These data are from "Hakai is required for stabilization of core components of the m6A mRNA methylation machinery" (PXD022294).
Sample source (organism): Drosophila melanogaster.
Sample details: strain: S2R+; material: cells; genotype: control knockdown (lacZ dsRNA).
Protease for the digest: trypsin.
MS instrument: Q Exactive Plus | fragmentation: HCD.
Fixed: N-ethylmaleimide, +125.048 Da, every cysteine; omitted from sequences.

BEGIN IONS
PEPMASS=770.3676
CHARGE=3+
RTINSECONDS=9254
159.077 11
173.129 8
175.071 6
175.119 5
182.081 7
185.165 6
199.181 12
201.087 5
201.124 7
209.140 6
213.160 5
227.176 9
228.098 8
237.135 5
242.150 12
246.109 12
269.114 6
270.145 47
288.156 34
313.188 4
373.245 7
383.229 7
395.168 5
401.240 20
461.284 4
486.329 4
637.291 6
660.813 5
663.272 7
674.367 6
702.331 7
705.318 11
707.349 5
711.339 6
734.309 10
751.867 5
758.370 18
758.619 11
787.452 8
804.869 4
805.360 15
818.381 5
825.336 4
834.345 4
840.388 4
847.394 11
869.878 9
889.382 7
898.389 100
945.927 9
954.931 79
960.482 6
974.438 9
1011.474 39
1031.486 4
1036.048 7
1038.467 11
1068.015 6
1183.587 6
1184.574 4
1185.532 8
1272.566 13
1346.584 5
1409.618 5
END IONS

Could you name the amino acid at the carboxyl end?
Lysine, symbol K.

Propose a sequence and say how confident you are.
SSLLLGEAEHSFGYCETGRK
Confidence: 99%

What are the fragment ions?
159.077 → int(TG)
173.129 → int(SL-CO)
175.071 → b2
199.181 → int(LL-CO)
201.087 → int(EA)
201.124 → int(SL)
227.176 → int(LL)
270.145 → b3-H2O
288.156 → b3
373.245 → a4
383.229 → b4-H2O
401.240 → b4
461.284 → y4
705.318 → y11^2
805.360 → y13^2
818.381 → y6
869.878 → y14^2
889.382 → y15-H2O^2
898.389 → y15^2
945.927 → y16-H2O^2
954.931 → y16^2
1011.474 → y17^2
1038.467 → y8
1068.015 → y18^2
1185.532 → y9
1272.566 → y10
1409.618 → y11

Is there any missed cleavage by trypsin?
1 missed: after R19.